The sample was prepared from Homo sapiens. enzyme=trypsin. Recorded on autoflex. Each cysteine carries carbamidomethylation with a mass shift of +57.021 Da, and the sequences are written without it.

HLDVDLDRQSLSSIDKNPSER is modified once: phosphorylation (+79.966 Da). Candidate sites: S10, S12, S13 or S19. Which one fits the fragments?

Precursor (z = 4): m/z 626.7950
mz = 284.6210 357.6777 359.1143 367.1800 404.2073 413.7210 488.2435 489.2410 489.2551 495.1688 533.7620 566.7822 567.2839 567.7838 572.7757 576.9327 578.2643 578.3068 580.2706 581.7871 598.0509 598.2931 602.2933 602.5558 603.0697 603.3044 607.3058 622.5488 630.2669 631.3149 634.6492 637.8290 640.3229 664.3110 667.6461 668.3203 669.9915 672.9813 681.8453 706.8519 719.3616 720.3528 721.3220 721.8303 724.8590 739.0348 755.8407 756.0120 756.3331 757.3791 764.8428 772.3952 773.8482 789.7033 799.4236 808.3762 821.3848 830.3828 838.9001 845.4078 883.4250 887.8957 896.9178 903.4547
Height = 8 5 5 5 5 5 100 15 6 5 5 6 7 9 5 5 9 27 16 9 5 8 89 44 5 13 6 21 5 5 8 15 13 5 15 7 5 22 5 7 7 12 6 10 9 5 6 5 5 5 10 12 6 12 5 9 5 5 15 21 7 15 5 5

The assignment to S10 agrees with y10++ at 566.7822 and b10++ at 630.2669, while the assignment to S12 does not. For y10++ at 566.7822 and b10++ at 630.2669, S10 gives a match and placement on S13 gives none. y4 at 488.2435, y5 at 602.2933 and b17+++ at 672.9813 can be matched with the modification on S10, but not with it on S19. The modification is on S10: HLDVDLDRQS[Phospho]LSSIDKNPSER.

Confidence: 95%
Interpreted peaks:
mz,ion
488.2435,y4
602.2933,y5
845.4078,y7
566.7822,y10++
789.7033,y20+++
580.2706,b5
808.3762,b7
630.2669,b10++
773.8482,b13++
830.3828,b14++
887.8957,b15++
672.9813,b17+++
637.8290,b11-H3PO4++
721.3220,b12-H2O++
721.8303,b12-NH3++
724.8590,b13-H3PO4++
764.8428,b13-H2O++
821.3848,b14-H2O++
838.9001,b15-H3PO4++
622.5488,prec-NH3++++
567.2839,y10++ isotope
567.7838,y10++ 2nd isotope